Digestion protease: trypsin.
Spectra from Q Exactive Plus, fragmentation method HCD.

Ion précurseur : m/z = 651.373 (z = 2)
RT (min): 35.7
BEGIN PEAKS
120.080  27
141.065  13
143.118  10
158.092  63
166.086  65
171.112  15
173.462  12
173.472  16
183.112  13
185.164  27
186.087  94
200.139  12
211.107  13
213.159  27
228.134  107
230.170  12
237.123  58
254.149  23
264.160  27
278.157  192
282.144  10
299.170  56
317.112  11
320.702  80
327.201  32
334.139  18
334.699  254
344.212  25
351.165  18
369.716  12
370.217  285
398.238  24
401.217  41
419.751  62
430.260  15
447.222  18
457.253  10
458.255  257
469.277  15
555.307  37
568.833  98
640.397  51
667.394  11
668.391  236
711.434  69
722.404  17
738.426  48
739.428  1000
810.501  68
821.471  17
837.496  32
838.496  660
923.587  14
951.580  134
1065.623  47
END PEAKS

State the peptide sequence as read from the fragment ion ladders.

The precursor, m/z 651.373 with charge state 2+, has neutral mass 1300.731 Da.

From the C-terminus, the y series, with water plus one proton (19.018) as its origin:
y1 166.086: +147.068 = F
y2 237.123: +71.037 = A
y3 351.165: +114.042 = N
Last y -> MH+ (whole peptide): 950.57 = a gap, not read here

b ions read from the N-terminal end; the starting point is a proton (1.007):
b1 344.212: +343.205 = N with the terminal +229.16
b2 458.255: +114.043 = N
b3 555.307: +97.052 = P
b4 668.391: +113.084 = L/I
b5 739.428: +71.037 = A
b6 838.496: +99.068 = V
b7 951.580: +113.084 = L/I
b8 1065.623: +114.043 = N
Difference between MH+ less water and the last b ion: 218.11 = a gap (could be A + F, in either order)

The peptide matched here is [TMT6plex]-NNPLAVLNAF; its mass is calculated as 1300.734 Da. The steps do not tell L from I, so the letters chosen there are not shown by the ladders.

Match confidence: 99%
Explained peaks:
Imm-F 120.080
int(AV-CO) 143.118
int(NA-CO) 158.092
y1 166.086
int(AV) 171.112
int(VL-CO) 185.164
int(NA) 186.087
int(LN-CO) 200.139
int(VL) 213.159
int(LN) 228.134
intact tag 230.170
y2 237.123
int(LNA) 299.170
int(VLN) 327.201
y3-NH3 334.139
b1 344.212
y3 351.165
int(AVLN) 398.238
a2 430.260
y4-NH3 447.222
b2 458.255
b3 555.307
a4 640.397
b4 668.391
a5 711.434
b5-NH3 722.404
b5 739.428
a6 810.501
b6-NH3 821.471
b6 838.496
a7 923.587
b7 951.580
b8 1065.623